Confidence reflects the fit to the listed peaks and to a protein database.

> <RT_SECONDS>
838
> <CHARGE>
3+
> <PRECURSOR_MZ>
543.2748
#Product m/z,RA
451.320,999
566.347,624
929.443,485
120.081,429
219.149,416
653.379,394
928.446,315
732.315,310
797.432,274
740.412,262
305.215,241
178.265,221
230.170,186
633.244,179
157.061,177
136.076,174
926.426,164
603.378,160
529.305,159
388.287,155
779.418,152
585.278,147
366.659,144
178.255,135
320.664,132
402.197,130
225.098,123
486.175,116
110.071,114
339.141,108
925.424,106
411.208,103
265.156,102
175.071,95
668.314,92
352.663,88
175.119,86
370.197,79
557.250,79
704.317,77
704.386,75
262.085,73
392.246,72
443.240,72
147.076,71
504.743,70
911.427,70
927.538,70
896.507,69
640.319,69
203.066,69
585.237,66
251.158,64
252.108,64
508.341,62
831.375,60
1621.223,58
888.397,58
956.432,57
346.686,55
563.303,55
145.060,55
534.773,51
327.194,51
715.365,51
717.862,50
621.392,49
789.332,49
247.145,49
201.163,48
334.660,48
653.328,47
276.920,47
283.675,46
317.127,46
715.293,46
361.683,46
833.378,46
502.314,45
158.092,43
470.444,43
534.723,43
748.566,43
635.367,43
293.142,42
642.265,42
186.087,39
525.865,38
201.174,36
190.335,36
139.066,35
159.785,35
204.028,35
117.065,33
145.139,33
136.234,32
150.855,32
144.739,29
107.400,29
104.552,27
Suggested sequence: VFSHNM(ox)VGSSDK(tmtpro)
How sure: very strong
Formula: C63[13C]7H111N17[15N]2O23S
Calculated monoisotopic mass: 1626.7996 Da
Precursor error: +1.8 ppm
Bonds covered: 8 of 11
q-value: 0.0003
Measured neutral mass: 1626.803 Da
Order not fixed by the main ion series: V1-F2, S3-N5
Marked peaks:
110.071,Imm-H
117.065,internal GS-28
120.081,Imm-F
145.060,internal GS
147.076,internal SS-28
157.061,internal SS-18
175.071,internal SS
203.066,internal SD
219.149,a2
225.098,internal SH
247.145,b2
252.108,internal HN
262.085,internal NM(ox)
283.675,y2(2+)
293.142,b5(2+)
305.215,intact tag
327.194,y3(2+)
339.141,internal SHN
366.659,b6(2+)
451.320,y1
486.175,internal SHNM(ox)
566.347,y2
585.278,b5
635.367,y3-18
653.379,y3
668.314,b6-64
704.317,a6
715.293,b6-17
732.315,b6
740.412,y4
779.418,y5-18
797.432,y5
831.375,b7
888.397,b8
896.507,y6

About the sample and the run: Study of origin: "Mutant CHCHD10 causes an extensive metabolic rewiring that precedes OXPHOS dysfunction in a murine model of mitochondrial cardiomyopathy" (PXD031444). Organism: Mus musculus. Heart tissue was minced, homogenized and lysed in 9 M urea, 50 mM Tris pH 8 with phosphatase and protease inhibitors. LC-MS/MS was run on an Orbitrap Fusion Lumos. Recorded for this sample: material: heart. The peptides result from digestion with trypsin. The fragmentation method was HCD, and the measurements were made on Orbitrap Fusion Lumos.